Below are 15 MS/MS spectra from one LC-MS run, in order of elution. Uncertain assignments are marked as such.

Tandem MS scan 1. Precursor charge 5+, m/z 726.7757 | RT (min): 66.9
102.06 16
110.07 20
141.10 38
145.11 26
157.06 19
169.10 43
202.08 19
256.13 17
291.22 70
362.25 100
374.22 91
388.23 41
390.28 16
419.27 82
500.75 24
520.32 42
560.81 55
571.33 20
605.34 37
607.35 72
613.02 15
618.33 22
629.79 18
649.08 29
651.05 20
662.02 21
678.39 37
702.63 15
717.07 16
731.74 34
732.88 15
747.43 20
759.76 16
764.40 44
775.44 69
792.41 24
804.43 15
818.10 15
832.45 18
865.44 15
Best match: (itraq4)-LK(itraq4)RPT(ph)PAFHSSRTSLAGDTSNSSSPASTGAK(itraq4) selected as M+1
Confidence: 0.30
Other candidates: (itraq4)-LK(itraq4)RPTPAFHSSRTSLAGDTSNSSS(ph)PASTGAK(itraq4) selected as M+1, probability 0.15; (itraq4)-LK(itraq4)RPTPAFHS(ph)SRTSLAGDTSNSSSPASTGAK(itraq4) selected as M+1, probability 0.10; (itraq4)-LK(itraq4)RPTPAFHSSRTS(ph)LAGDTSNSSSPASTGAK(itraq4) selected as M+1, probability 0.05; other, probability 0.40
Ion assignments, assuming the first: 110.07 = H immonium; 141.10 = int PA-CO; 145.11 = whole tag; 169.10 = int PA; 202.08 = int SN; 256.13 = int SPA; 291.22 = y1; 362.25 = y2; 388.23 = y7^2; 419.27 = y3; 520.32 = y4; 607.35 = y5; 678.39 = y6; 764.40 = b18^3; 775.44 = y7

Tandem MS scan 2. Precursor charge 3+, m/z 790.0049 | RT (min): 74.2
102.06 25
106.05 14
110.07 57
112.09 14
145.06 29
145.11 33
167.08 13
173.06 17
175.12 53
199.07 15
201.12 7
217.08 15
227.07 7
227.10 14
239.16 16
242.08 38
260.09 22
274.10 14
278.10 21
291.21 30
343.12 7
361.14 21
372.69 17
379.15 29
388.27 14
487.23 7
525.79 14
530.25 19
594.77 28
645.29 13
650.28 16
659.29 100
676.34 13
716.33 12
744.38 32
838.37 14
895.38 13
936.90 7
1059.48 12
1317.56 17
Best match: (itraq4)-RSGPSDEGEEEIEDDTVTN(deam)GS
Confidence: 0.85
Other candidates: other, probability 0.15
Modified residues: an iTRAQ 4-plex tag on the N-terminus and deamidation on N19 | Mass error: -1.1 ppm | Share of listed intensity explained: 62% | Bond coverage: 8 of 20 | Species: Mus musculus
Ion assignments: 102.06 = E immonium; 106.05 = y1; 112.09 = R-NH3 immonium; 145.06 = y2-H2O; 145.11 = whole tag; 173.06 = int N(deam)G; 199.07 = int DT-H2O; 201.12 = int TV; 217.08 = int DT; 260.09 = y3-H2O; 274.10 = int TN(deam)G; 278.10 = y3; 361.14 = y4-H2O; 372.69 = b6^2; 379.15 = y4; 530.25 = b9^2; 594.77 = b10^2; 650.28 = b11-H2O^2; 659.29 = b11^2; 744.38 = b6; 895.38 = b15^2; 936.90 = b16-H2O^2; 1059.48 = b9; 1317.56 = b11

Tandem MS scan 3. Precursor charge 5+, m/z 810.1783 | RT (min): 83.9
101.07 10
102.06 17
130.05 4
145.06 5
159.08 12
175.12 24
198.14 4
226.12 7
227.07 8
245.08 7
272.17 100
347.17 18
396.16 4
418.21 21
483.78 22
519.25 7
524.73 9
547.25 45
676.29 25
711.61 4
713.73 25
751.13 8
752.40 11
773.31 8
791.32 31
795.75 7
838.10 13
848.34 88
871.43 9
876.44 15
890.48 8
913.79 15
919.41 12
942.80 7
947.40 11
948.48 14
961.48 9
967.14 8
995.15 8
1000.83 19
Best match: (itraq4)-SDAEEDGVTGSQDEEDSK(itraq4)PK(itraq4)AEEDEILNRS(ph)PR selected as M+2
Confidence: 0.90
Modified residues: an iTRAQ 4-plex tag on the N-terminus, an iTRAQ 4-plex tag on K18, an iTRAQ 4-plex tag on K20 and phosphorylation on S30 | Share of listed intensity explained: 71% | Bond coverage: 9 of 31 | Species: Mus musculus
Ion assignments: 101.07 = Q immonium; 102.06 = E immonium; 145.06 = int GS; 159.08 = int TG; 175.12 = y1; 227.07 = int ED-H2O; 245.08 = int ED; 272.17 = y2; 347.17 = b2; 418.21 = b3; 483.78 = y8-H3PO4^2; 519.25 = a4; 547.25 = b4; 676.29 = b5; 773.31 = b6-H2O; 791.32 = b6; 848.34 = b7; 890.48 = y14-H3PO4^2; 919.41 = a8; 947.40 = b8

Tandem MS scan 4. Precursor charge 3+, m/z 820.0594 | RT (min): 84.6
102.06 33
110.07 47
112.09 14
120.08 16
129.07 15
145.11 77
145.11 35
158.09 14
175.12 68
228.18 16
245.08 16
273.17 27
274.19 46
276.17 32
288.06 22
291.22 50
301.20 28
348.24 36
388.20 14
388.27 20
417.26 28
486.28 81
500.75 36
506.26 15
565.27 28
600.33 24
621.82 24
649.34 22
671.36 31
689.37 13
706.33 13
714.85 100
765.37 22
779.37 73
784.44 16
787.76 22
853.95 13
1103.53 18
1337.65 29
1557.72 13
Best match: (itraq4)-QAQQERDELADEIANSS(ph)GK(itraq4) selected as M+1
Confidence: 0.85
Other candidates: (itraq4)-QAQQERDELADEIANS(ph)SGK(itraq4) selected as M+1, probability 0.15
Modified residues: an iTRAQ 4-plex tag on the N-terminus, phosphorylation on S17 and an iTRAQ 4-plex tag on K19 | Share of listed intensity explained: 52% | Bond coverage: 9 of 18 | Species: Mus musculus
Ion assignments, assuming the first: 102.06 = E immonium; 112.09 = R-NH3 immonium; 145.11 = whole tag; 245.08 = int DE; 273.17 = b1; 274.19 = y1-NH3; 291.22 = y1; 348.24 = y2; 417.26 = y3-H3PO4; 500.75 = b7^2; 565.27 = b8^2; 600.33 = b4; 621.82 = b9^2; 689.37 = y6-H3PO4; 706.33 = b11-NH3^2; 714.85 = b11^2; 779.37 = b12^2; 1557.72 = b12

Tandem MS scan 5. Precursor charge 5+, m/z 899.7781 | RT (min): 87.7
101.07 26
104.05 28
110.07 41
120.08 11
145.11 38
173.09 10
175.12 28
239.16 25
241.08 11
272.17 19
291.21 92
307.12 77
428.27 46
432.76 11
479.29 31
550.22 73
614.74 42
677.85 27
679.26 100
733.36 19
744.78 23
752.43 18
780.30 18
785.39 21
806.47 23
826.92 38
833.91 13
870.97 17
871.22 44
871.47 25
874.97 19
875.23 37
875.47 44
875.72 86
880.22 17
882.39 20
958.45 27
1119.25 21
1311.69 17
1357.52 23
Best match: (itraq4)-DLHDDDEDEEMAETADGDSMNVEESSQGSTTSDHLQHK(itraq4) selected as M+2
Confidence: 0.65
Other candidates: (itraq4)-DLHDDDEDEEMAETADGDSMN(deam)VEESSQGSTTSDHLQHK(itraq4) selected as M+1, probability 0.20; other, probability 0.15
Ion assignments, assuming the first: 101.07 = Q immonium; 104.05 = M immonium; 110.07 = H immonium; 145.11 = whole tag; 173.09 = int TA; 291.21 = y1; 428.27 = y2; 550.22 = b8^2; 614.74 = b9^2; 677.85 = y11^2; 679.26 = b10^2; 733.36 = y12-NH3^2; 744.78 = b11^2; 780.30 = b12^2; 785.39 = y13^2; 806.47 = y5; 1357.52 = b10

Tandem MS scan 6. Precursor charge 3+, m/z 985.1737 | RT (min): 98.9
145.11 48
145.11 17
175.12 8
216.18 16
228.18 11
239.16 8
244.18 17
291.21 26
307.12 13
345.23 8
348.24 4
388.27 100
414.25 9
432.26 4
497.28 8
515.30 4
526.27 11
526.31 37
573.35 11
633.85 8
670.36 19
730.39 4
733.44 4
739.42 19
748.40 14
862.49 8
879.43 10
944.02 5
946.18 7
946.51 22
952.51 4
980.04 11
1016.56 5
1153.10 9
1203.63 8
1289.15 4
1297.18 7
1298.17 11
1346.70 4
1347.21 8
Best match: (itraq4)-VTSTTNMAYNK(itraq4)APRPFGSVSS(ph)PK(itraq4) selected as M+1
Confidence: 0.50
Other candidates: (itraq4)-VTSTTNMAY(ph)NK(itraq4)APRPFGSVSSPK(itraq4) selected as M+1, probability 0.20; (itraq4)-VTSTTNMAYNK(itraq4)APRPFGS(ph)VSSPK(itraq4) selected as M+1, probability 0.10; (itraq4)-VTSTTNMAYNK(itraq4)APRPFGSVS(ph)SPK(itraq4) selected as M+1, probability 0.05
Species: Mus musculus
Ion assignments, assuming the first: 145.11 = whole tag; 216.18 = a1; 244.18 = b1; 291.21 = y1; 345.23 = b2; 388.27 = y2; 414.25 = b3-H2O; 432.26 = b3; 515.30 = b4-H2O; 730.39 = b6-H2O; 748.40 = b6; 879.43 = b7

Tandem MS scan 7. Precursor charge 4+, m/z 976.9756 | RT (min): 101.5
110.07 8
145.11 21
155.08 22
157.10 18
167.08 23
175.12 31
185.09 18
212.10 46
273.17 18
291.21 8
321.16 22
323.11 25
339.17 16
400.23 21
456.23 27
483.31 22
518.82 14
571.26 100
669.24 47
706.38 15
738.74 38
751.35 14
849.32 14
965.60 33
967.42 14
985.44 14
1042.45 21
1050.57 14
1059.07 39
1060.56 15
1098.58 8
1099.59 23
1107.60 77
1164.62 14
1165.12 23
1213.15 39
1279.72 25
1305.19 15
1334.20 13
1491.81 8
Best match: (itraq4)-QNS(ph)DPTSEGPGPSPNPPSWVRPDNEAPPK(itraq4)VPQR selected as M+2
Confidence: 0.95
Modified residues: an iTRAQ 4-plex tag on the N-terminus, phosphorylation on S3 and an iTRAQ 4-plex tag on K29 | Share of listed intensity explained: 86% | Bond coverage: 13 of 32 | Species: Mus musculus
Ion assignments: 145.11 = whole tag; 155.08 = int GP; 157.10 = int PS-CO; 167.08 = int PS-H2O; 175.12 = y1; 185.09 = int PS; 212.10 = int PN; 273.17 = b1; 339.17 = int PGPS; 400.23 = y3; 456.23 = b3-H3PO4; 483.31 = y7^2; 518.82 = y8^2; 571.26 = b4-H3PO4; 669.24 = b4; 706.38 = y17^3; 738.74 = y18^3; 849.32 = b6-H2O; 965.60 = y7; 985.44 = b8-H3PO4; 1042.45 = b9-H3PO4; 1050.57 = y17-NH3^2; 1059.07 = y17^2; 1098.58 = y18-H2O^2; 1107.60 = y18^2; 1164.62 = y19^2; 1165.12 = y19^2+i; 1213.15 = y20^2; 1279.72 = y10; 1305.19 = y22^2; 1491.81 = y12

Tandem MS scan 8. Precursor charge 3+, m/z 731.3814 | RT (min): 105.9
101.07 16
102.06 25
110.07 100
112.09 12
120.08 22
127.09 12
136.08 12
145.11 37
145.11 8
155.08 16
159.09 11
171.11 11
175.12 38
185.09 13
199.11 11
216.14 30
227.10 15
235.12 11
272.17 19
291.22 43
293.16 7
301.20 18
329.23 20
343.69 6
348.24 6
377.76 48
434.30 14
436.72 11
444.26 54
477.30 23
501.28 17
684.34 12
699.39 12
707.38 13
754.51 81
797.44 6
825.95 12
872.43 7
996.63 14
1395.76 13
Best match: (itraq4)-AIN(deam)GPT(ph)SASGDEIPK(itraq4)LPR
Confidence: 0.90
Modified residues: an iTRAQ 4-plex tag on the N-terminus, deamidation on N3, phosphorylation on T6 and an iTRAQ 4-plex tag on K15 | Mass error: +4.3 ppm | Share of listed intensity explained: 55% | Bond coverage: 9 of 17 | Species: Mus musculus
Ion assignments: 102.06 = E immonium; 112.09 = R-NH3 immonium; 127.09 = int GP-CO; 145.11 = whole tag; 155.08 = int GP; 175.12 = y1; 216.14 = b1; 272.17 = y2; 329.23 = b2; 377.76 = y5^2; 434.30 = y6^2; 444.26 = b3; 501.28 = b4; 754.51 = y5; 797.44 = y14-H3PO4^2; 825.95 = y15-H3PO4^2; 996.63 = y7; 1395.76 = y12-H2O

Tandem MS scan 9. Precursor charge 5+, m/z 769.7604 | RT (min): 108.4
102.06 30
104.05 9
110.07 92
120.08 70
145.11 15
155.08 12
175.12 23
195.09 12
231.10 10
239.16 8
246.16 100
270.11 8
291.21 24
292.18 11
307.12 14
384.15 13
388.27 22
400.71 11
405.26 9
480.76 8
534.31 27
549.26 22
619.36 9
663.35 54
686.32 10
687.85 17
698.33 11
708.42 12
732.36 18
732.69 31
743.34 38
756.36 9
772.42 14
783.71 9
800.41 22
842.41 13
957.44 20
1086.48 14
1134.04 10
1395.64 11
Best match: (itraq4)-FLEEHPGGEEVLREQAGGDATENFEDVGHSTDAR selected as M+2
Confidence: 0.75
Other candidates: (itraq4)-FLEEHPGGEEVLREQ(deam)AGGDATENFEDVGHSTDAR selected as M+1, probability 0.10; other, probability 0.15
Species: Mus musculus
Ion assignments, assuming the first: 102.06 = E immonium; 110.07 = H immonium; 120.08 = F immonium; 145.11 = whole tag; 155.08 = int PG; 175.12 = y1; 195.09 = int GH; 231.10 = int TE; 246.16 = y2; 292.18 = b1; 400.71 = b5^2; 405.26 = b2; 534.31 = b3; 549.26 = y5; 663.35 = b4; 686.32 = y6; 732.36 = b19^3; 732.69 = b19^3+i; 743.34 = y7; 772.42 = a5; 800.41 = b5; 842.41 = y8; 957.44 = y9; 1086.48 = y10

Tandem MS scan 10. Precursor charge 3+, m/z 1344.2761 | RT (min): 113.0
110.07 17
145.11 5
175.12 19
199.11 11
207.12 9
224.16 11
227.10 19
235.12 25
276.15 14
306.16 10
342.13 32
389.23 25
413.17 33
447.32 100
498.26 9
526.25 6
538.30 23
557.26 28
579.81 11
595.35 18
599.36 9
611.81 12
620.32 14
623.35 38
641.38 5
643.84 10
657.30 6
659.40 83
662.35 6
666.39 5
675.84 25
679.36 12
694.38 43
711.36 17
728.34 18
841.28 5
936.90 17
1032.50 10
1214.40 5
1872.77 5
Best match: (itraq4)-MLPHAPGVQM(ox)QAIPEDAIPEES(ph)GDEDEEDPDK(itraq4)R selected as M+1
Confidence: 0.90
Modified residues: an iTRAQ 4-plex tag on the N-terminus, oxidation on M10, phosphorylation on S22 and an iTRAQ 4-plex tag on K32 | Share of listed intensity explained: 83% | Bond coverage: 12 of 32 | Species: Mus musculus
Ion assignments: 110.07 = H immonium; 145.11 = whole tag; 175.12 = y1; 199.11 = int PE-CO; 207.12 = int PH-CO; 224.16 = y2^2; 227.10 = int PE; 235.12 = int PH; 276.15 = b1; 306.16 = int PHA; 342.13 = int PED; 389.23 = b2; 413.17 = int PEDA; 447.32 = y2; 526.25 = int PEDAI; 538.30 = b9^2; 595.35 = a4; 611.81 = b10^2; 623.35 = b4; 641.38 = y4-H2O; 657.30 = int PGVQM(ox)Q; 659.40 = y4; 666.39 = a5; 675.84 = b11^2; 694.38 = b5; 711.36 = b12^2; 936.90 = y15-H3PO4^2; 1032.50 = y7

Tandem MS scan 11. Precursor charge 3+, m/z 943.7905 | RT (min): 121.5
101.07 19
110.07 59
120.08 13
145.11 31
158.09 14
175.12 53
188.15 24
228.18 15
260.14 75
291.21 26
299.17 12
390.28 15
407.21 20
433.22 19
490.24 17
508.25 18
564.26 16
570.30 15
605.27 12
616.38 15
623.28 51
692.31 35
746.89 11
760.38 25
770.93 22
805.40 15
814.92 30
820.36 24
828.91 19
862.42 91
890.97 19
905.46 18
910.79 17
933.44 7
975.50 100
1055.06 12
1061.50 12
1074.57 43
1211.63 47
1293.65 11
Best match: (itraq4)-DFTDS(ph)QLQEGK(itraq4)HVIGLQMGSNR selected as M+1
Confidence: 0.99
Modified residues: an iTRAQ 4-plex tag on the N-terminus, phosphorylation on S5 and an iTRAQ 4-plex tag on K11 | Share of listed intensity explained: 82% | Bond coverage: 14 of 21 | Species: Mus musculus
Ion assignments: 101.07 = Q immonium; 110.07 = H immonium; 120.08 = F immonium; 145.11 = whole tag; 158.09 = y1-NH3; 175.12 = y1; 260.14 = b1; 299.17 = int GLQ; 407.21 = b2; 433.22 = y4; 490.24 = b3-H2O; 508.25 = b3; 564.26 = y5; 605.27 = b4-H2O; 623.28 = b4; 692.31 = y6; 760.38 = b11-H3PO4^2; 770.93 = y13^2; 805.40 = y7; 820.36 = b6-H3PO4; 828.91 = b12-H3PO4^2; 862.42 = y8; 890.97 = y15-NH3^2; 910.79 = p-H3PO4^3; 933.44 = b7-H3PO4; 975.50 = y9; 1061.50 = b8-H3PO4; 1074.57 = y10; 1211.63 = y11

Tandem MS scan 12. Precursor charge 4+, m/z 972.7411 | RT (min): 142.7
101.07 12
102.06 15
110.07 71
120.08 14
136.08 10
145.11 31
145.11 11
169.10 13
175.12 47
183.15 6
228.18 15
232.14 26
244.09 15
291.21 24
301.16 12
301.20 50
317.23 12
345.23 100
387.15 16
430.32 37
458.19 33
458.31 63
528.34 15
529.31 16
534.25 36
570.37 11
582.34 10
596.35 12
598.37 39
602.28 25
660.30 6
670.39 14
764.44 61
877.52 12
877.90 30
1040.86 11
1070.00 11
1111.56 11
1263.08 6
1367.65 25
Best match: (itraq4)-SLIPDIK(itraq4)PLAGQEAVVDLHADDS(ph)RISEDETER selected as M+1
Confidence: 0.45
Other candidates: (itraq4)-SLIPDIK(itraq4)PLAGQEAVVDLHADDSRIS(ph)EDETER selected as M+1, probability 0.40
Species: Mus musculus
Ion assignments, assuming the first: 101.07 = Q immonium; 102.06 = E immonium; 110.07 = H immonium; 145.11 = whole tag; 175.12 = y1; 232.14 = b1; 317.23 = a2; 345.23 = b2; 430.32 = a3; 458.31 = b3; 528.34 = b7^2; 534.25 = y4; 598.37 = int PDIK(itraq4); 602.28 = y10-H3PO4^2; 670.39 = b5; 877.90 = y15-H3PO4^2; 1070.00 = y19-H3PO4^2; 1367.65 = y25-H3PO4^2

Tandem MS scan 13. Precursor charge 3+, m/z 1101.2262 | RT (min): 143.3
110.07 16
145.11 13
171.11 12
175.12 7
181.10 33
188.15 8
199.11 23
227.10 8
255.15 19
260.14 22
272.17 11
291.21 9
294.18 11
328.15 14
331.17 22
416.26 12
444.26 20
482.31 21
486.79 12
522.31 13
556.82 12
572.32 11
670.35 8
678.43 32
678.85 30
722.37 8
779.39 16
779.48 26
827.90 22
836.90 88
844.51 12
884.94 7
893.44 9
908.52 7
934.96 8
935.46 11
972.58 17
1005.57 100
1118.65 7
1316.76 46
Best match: (itraq4)-DAIQK(itraq4)QAS(ph)EDSNDLTPTLPETPVPLPR selected as M+1
Confidence: 0.98
Modified residues: an iTRAQ 4-plex tag on the N-terminus, an iTRAQ 4-plex tag on K5 and phosphorylation on S8 | Share of listed intensity explained: 89% | Bond coverage: 16 of 26 | Species: Mus musculus
Ion assignments: 145.11 = whole tag; 171.11 = int TP-CO; 175.12 = y1; 181.10 = int TP-H2O; 199.11 = int TP; 227.10 = int PE; 255.15 = y2-NH3; 260.14 = b1; 272.17 = y2; 294.18 = int PVP; 328.15 = int PET; 331.17 = b2; 416.26 = a3; 444.26 = b3; 482.31 = y4; 486.79 = b6^2; 522.31 = b7^2; 556.82 = b8-H3PO4^2; 572.32 = b4; 678.43 = y6; 678.85 = b10-H3PO4^2; 722.37 = b11-H3PO4^2; 779.39 = b12-H3PO4^2; 779.48 = y7; 836.90 = b13-H3PO4^2; 844.51 = b5; 893.44 = b14-H3PO4^2; 908.52 = y8; 972.58 = b6; 1005.57 = y9; 1118.65 = y10; 1316.76 = y12

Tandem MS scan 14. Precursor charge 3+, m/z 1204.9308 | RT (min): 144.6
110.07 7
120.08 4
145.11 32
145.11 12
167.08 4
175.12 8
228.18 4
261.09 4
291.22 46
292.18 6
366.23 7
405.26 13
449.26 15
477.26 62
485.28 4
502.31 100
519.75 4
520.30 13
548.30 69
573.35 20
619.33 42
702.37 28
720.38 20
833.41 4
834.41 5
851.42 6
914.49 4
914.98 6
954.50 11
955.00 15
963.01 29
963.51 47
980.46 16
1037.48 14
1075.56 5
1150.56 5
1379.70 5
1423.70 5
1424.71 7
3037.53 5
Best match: (itraq4)-FGQAATMEGIGAIGGT(ph)PPAFNRPAPGAEFAPNK(itraq4) selected as M+2
Confidence: 0.85
Other candidates: (itraq4)-FGQAATMEGIGAIGGT(ph)PPAFN(deam)RPAPGAEFAPNK(itraq4) selected as M+1, probability 0.05
Modified residues: an iTRAQ 4-plex tag on the N-terminus, phosphorylation on T16 and an iTRAQ 4-plex tag on K33 | Share of listed intensity explained: 90% | Bond coverage: 15 of 32 | Species: Mus musculus
Ion assignments, assuming the first: 120.08 = F immonium; 145.11 = whole tag; 261.09 = int ME; 291.22 = y1; 292.18 = b1; 405.26 = y2; 449.26 = a3; 477.26 = b3; 485.28 = y3-NH3; 502.31 = y3; 520.30 = a4; 548.30 = b4; 573.35 = y4; 619.33 = b5; 702.37 = b6-H2O; 720.38 = b6; 833.41 = b7-H2O; 834.41 = b7-H2O+i; 851.42 = b7; 914.49 = y16^2; 914.98 = y16^2+i; 954.50 = y17-NH3^2; 955.00 = y17-NH3^2+i; 963.01 = y17^2; 963.51 = y17^2+i; 980.46 = b8; 1037.48 = b9; 1150.56 = b10

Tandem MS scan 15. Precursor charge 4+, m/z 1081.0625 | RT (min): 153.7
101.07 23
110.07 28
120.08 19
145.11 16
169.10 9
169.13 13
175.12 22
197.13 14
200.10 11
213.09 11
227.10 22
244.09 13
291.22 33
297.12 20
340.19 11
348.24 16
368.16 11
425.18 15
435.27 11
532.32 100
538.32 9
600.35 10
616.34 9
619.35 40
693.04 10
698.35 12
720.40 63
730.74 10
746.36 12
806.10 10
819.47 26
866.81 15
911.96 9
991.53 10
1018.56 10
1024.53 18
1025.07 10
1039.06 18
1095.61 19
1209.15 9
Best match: (itraq4)-RAPSVANIGS(ph)HC(cam)DLSLK(itraq4)IPEISIQDMTAQVTSPSGK(itraq4) selected as M+1
Confidence: 0.55
Other candidates: (itraq4)-RAPS(ph)VANIGSHC(cam)DLSLK(itraq4)IPEISIQDMTAQVTSPSGK(itraq4) selected as M+1, probability 0.20; (itraq4)-RAPSVANIGSHC(cam)DLS(ph)LK(itraq4)IPEISIQDMTAQVTSPSGK(itraq4) selected as M+1, probability 0.05; other, probability 0.20
Species: Mus musculus
Ion assignments, assuming the first: 101.07 = Q immonium; 110.07 = H immonium; 145.11 = whole tag; 169.10 = int AP; 200.10 = int AQ; 227.10 = int PE; 244.09 = int QD; 291.22 = y1; 340.19 = int IPE; 348.24 = y2; 435.27 = y3; 532.32 = y4; 538.32 = b4-H2O; 619.35 = y5; 720.40 = y6; 746.36 = b13-H3PO4^2; 819.47 = y7; 1018.56 = y9; 1039.06 = b17-H3PO4^2; 1095.61 = b18-H3PO4^2

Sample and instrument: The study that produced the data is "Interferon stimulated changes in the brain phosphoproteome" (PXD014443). Species of origin: Mus musculus. Recorded for this sample: material: primary astrocytes; extract: singly phosphorylated peptides; fraction: 2. Digest: trypsin. Instrument used: Q Exactive.